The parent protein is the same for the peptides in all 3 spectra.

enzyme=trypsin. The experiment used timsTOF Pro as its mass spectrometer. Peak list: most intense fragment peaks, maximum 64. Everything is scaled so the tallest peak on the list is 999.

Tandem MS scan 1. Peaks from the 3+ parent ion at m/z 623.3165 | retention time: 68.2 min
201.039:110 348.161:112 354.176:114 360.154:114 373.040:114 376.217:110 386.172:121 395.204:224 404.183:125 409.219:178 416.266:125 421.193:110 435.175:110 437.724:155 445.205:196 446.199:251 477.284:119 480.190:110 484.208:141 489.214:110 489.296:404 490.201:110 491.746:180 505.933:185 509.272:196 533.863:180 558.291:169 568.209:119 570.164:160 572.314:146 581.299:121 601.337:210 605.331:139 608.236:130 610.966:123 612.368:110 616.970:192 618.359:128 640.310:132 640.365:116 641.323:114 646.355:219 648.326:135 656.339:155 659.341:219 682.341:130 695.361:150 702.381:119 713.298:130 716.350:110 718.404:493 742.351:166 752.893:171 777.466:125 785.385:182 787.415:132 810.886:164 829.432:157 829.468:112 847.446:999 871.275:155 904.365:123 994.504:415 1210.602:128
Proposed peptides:
1. SM(+15.99)IPLTQSFETQLTQK (0.99)
Assignments:
b3+: 348.161
y3+: 376.217
b4+: 445.205
y4+: 489.296
b5+: 558.291
b6-H2O+: 641.323
b6+: 659.341
y6+: 718.404
b7+: 787.415
y7-H2O+: 829.432
y7+: 847.446
y8+: 994.504

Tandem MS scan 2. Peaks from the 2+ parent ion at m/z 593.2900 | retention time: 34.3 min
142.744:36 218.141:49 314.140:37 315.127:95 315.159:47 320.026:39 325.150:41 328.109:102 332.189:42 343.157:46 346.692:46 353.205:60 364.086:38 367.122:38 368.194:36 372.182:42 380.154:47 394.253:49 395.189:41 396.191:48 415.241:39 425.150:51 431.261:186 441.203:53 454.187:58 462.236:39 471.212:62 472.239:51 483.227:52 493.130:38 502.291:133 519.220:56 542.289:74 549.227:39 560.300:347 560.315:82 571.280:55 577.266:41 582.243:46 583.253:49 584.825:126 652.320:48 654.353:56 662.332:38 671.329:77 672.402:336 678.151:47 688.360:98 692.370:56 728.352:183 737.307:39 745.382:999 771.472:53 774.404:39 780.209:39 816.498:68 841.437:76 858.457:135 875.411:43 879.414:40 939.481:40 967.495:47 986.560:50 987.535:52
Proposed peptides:
1. (-17.03)-QSELGQEVNAK (0.99)
Assignments:
int(GQE): 315.127
y3-NH3+: 315.159
int(EVN-H2O): 325.150
b3+: 328.109
y3+: 332.189
int(EVN): 343.157
y4+: 431.261
b4+: 441.203
y5-H2O+: 542.289
y5+: 560.300
y6-NH3+: 671.329
y6+: 688.360
y7-NH3+: 728.352
b7-H2O+: 737.307
y7+: 745.382
y8-NH3+: 841.437
y8+: 858.457

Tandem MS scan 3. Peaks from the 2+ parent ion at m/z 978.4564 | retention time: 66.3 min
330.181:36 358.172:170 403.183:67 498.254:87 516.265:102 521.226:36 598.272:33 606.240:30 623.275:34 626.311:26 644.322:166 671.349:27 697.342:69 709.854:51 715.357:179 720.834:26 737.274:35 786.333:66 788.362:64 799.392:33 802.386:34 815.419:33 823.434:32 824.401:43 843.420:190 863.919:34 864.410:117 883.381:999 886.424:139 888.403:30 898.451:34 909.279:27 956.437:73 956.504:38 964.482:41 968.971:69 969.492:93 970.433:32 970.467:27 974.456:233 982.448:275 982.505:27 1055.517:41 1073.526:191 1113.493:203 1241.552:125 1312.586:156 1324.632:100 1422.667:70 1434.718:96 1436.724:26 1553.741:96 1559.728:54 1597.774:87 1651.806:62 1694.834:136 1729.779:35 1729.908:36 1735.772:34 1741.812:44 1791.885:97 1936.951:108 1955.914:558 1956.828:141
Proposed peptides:
1. SVSELQAQMVPYTDEMK (0.99)
Assignments:
b4+: 403.183
b5-H2O+: 498.254
b5+: 516.265
y5-NH3+: 606.240
y5+: 623.275
b6-H2O+: 626.311
b6+: 644.322
b7-H2O+: 697.342
b7+: 715.357
y12++: 720.834
y6+: 786.333
a8+: 815.419
b8+: 843.420
y7+: 883.381
b9-H2O+: 956.437
b9+: 974.456
y8+: 982.448
b10-H2O+: 1055.517
b10+: 1073.526
y9+: 1113.493
y10+: 1241.552
y11+: 1312.586
y12-H2O+: 1422.667
b13+: 1434.718
y13+: 1553.741
prec+: 1955.914

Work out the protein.
Apolipoprotein A-IV (LOC116047179, A0A8C9X325, Sander lucioperca).

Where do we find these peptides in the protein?
QSELGQEVNAK (53-63), SVSELQAQMVPYTDEMK (167-183), SMIPLTQSFETQLTQK (196-211).

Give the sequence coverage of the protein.
44 out of 252 residues (17%).